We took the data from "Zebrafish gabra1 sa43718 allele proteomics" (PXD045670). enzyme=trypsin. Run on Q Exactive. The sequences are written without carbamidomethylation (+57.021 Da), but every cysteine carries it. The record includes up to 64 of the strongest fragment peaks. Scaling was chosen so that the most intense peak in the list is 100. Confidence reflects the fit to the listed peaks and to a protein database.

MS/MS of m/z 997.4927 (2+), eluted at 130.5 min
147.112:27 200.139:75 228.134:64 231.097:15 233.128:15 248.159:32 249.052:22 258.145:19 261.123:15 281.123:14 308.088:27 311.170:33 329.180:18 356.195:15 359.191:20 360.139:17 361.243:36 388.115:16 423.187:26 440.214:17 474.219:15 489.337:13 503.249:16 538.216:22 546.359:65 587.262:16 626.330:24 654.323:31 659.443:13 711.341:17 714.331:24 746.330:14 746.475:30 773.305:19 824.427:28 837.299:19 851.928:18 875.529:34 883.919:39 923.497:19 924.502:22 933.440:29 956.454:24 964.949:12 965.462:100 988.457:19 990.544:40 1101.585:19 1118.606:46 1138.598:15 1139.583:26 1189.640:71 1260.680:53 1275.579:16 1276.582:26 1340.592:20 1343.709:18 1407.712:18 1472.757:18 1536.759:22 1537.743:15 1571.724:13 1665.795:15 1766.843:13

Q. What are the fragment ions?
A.
147.112 → y1
200.139 → a2
228.134 → b2
231.097 → internal TE
248.159 → y2
258.145 → internal SIG
311.170 → b3-H2O
329.180 → b3
360.139 → internal TEE
361.243 → y3
440.214 → b4-H2O
489.337 → y4
546.359 → y5
587.262 → b5
659.443 → y6
746.475 → y7
851.928 → y16-CH4SO++
883.919 → y16++
990.544 → y9
1101.585 → y10-NH3
1118.606 → y10
1189.640 → y11
1260.680 → y12
1343.709 → y13-CH4SO
1407.712 → y13
1472.757 → y14-CH4SO
1536.759 → y14
1665.795 → y15
1766.843 → y16

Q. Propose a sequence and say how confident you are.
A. NLTEEM[+15.9949]AAQDESIGKLTK
Posterior probability: 99%
Lower-ranked matches: -